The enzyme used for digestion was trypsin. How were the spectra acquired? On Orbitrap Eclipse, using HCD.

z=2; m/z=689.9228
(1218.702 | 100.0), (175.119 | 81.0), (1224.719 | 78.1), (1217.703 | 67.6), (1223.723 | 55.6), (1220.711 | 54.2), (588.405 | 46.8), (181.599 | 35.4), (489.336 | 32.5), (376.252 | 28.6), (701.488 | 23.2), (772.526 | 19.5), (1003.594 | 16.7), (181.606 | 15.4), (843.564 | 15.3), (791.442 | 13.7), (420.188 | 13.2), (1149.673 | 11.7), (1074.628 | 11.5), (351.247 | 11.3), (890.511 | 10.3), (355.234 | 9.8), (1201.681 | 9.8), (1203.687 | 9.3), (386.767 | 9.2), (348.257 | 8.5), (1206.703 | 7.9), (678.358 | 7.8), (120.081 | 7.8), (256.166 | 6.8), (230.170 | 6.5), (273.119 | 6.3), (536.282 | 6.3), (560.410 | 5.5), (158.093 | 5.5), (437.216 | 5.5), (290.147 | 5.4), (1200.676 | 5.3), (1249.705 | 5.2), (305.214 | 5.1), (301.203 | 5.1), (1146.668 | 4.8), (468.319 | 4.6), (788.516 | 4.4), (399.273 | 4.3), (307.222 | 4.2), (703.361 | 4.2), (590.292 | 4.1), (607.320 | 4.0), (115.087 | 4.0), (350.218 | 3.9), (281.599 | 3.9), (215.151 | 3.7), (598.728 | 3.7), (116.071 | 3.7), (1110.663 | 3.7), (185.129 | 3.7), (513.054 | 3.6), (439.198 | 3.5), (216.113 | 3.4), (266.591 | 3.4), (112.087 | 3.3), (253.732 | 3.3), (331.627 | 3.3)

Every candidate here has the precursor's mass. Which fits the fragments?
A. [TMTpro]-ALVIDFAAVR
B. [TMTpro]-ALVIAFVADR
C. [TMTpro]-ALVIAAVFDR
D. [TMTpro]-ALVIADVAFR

C fits best. The b and y ions that match come to 9 for A, 12 for B, 15 for C and 11 for D.

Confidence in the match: confident
Matched peaks: imm(R-NH3) 112.087; imm(F) 120.081; y(1)-NH3 158.093; y(1) 175.119; IAA internal 256.166; y(2)-NH3 273.119; y(2) 290.147; intact tag 305.214; a(1) 348.257; VIAA internal 355.234; b(1) 376.252; y(3)-NH3 420.188; y(3) 437.216; b(2) 489.336; y(4) 536.282; a(3) 560.410; b(3) 588.405; y(5)-NH3 590.292; y(5) 607.320; y(6) 678.358; b(4) 701.488; b(5) 772.526; y(7) 791.442; b(6) 843.564; y(8) 890.511; y(9) 1003.594